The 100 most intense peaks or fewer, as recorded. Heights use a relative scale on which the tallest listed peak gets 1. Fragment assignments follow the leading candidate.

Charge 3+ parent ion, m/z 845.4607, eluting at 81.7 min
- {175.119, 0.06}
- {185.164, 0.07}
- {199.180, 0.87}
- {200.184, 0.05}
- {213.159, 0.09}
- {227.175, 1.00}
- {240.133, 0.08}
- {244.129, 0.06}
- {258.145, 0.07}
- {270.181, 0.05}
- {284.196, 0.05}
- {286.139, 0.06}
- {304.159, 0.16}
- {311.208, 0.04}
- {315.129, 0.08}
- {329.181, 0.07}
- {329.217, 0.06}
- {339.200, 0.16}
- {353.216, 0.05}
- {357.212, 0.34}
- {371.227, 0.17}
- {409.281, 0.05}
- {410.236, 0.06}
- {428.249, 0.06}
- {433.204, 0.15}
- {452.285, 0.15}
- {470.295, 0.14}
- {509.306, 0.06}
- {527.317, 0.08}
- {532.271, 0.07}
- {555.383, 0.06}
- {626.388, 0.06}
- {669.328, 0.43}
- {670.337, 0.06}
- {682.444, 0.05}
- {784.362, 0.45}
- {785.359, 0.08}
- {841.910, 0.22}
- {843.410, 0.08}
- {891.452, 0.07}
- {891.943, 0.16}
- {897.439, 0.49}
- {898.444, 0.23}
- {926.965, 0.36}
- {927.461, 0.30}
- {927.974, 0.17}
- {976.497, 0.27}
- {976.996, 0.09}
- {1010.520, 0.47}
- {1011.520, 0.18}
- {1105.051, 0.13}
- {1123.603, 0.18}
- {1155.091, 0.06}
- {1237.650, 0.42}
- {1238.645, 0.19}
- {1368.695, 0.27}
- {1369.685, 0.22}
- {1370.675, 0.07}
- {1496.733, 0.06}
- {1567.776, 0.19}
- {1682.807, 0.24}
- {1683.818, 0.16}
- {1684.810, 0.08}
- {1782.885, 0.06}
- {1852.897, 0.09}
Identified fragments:
y1 175.119
y2 304.159
y3 433.204
y4 532.271
y5 669.328
y6 784.362
y7 897.439
y8 1010.520
y9 1123.603
y10 1237.650
y11 1368.695
y12 1496.733
y13 1567.776
y14 1682.807
y14(2+) 841.910
y15(2+) 891.452
y16 1852.897
y16(2+) 926.965
y17(2+) 976.497
y20(2+) 1105.051
b2 227.175
b5 470.295
b7 682.444
b5-H2O 452.285
a2 199.180
int(LV-CO) 185.164
int(LV) 213.159
int(GSL-H2O) 240.133
int(VGS) 244.129
int(GSL) 258.145
int(LVG) 270.181
int(LVA) 284.196
int(AVD) 286.139
int(DAQ) 315.129
int(LVGS) 357.212
int(SLVA) 371.227
a2 13C 200.184
y5 13C 670.337
y6 13C 785.359
y7 13C 898.444
y16(2+) 13C 927.461
y17(2+) 13C 976.996
y8 13C 1011.520
y10 13C 1238.645
y14 13C 1683.818
y14 13C2 1684.810
Peptide: ILVGSLVAVDAQMNLLLDHVEER - 99%
Modifications: none
Molecular formula: C111H188N30O35S
Theoretical neutral mass: 2533.3574 Da
Intensity explained: 85%
Bond coverage: 20 of 22
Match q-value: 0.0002
Protein match: N-alpha-acetyltransferase 38, NatC auxiliary subunit (MAK31, P23059)
Taxon: Saccharomyces cerevisiae

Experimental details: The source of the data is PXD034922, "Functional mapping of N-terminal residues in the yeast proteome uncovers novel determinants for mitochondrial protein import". The analysed material came from Saccharomyces cerevisiae. The sample: strain: BY4741; material: cells; genotype: MAK3-protein A tagged; treatment: bait Mak3p (NatC); extract: IgG affinity purification of translating ribosomes (sel-TRAP). Proteins were digested with trypsin. Instrument: Q Exactive; fragmentation: HCD.